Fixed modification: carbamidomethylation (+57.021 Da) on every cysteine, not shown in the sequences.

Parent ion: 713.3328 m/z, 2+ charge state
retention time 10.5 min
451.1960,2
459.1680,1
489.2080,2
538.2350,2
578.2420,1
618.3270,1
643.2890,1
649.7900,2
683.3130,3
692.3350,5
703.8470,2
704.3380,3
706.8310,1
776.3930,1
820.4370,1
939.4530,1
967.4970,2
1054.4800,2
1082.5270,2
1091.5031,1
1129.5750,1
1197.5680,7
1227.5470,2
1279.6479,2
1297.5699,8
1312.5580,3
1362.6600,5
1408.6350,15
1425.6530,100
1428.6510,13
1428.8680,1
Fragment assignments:
- 459.1680: b4+
- 489.2080: b8-NH3++
- 692.3350: y5+
- 704.3380: prec-H2O++
- 820.4370: y6+
- 967.4970: y7+
- 1082.5270: y8+
- 1197.5680: y9+
- 1312.5580: y10+
- 1425.6530: prec+
Peptide call: LDDDFKEMERK 0.90
Modified residues: none | Precursor mass error: -6.7 ppm | Bond coverage: 6 of 10 | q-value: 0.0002 | Source protein: Endophilin-A1 (Sh3gl2, Q62420) | Protein positions: 29-39 | Protein's organism: Mus musculus | Stretches of unproven order: E7-K11

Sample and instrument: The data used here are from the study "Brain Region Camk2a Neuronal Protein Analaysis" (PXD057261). Species of origin: Mus musculus. Conditions of this sample: extract: BONCAT-labelled protein enrichment (DBCO beads). The proteins had been digested by trypsin. Tandem mass spectra were obtained on timsTOF Pro.